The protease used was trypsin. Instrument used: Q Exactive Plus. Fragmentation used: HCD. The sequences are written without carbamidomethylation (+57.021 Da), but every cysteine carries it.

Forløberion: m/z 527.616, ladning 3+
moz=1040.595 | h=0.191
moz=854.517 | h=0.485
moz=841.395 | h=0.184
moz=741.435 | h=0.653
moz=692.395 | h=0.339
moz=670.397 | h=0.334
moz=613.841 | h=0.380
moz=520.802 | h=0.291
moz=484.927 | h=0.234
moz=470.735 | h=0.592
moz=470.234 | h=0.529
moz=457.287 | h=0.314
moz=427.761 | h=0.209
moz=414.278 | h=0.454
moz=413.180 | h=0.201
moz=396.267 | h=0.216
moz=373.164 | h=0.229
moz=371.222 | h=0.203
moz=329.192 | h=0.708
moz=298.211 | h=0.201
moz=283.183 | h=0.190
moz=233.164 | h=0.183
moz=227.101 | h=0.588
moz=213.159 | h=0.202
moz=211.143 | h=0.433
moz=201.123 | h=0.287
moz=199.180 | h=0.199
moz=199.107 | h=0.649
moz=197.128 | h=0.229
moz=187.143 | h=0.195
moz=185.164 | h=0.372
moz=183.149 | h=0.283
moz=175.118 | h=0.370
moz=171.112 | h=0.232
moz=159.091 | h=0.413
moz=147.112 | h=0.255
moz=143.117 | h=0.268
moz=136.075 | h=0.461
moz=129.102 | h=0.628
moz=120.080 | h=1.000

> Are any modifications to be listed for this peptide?
Negative.

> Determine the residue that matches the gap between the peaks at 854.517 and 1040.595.
Taking the difference yields 186.078, in agreement with tryptophan (W), residue mass 186.079.

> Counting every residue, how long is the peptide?
14 residues long.

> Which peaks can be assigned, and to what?
175.118 y1, 329.192 y3, 457.287 y4, 670.397 y6, 741.435 y7, 371.222 y7^2, 854.517 y8, 427.761 y8^2, 1040.595 y9, 520.802 y9^2, 613.841 y10^2, 484.927 y12^3, 413.180 internal-PEW, 159.091 Imm-W

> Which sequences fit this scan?
GAPEWWIANVKPGR
Confidence in the match: 99%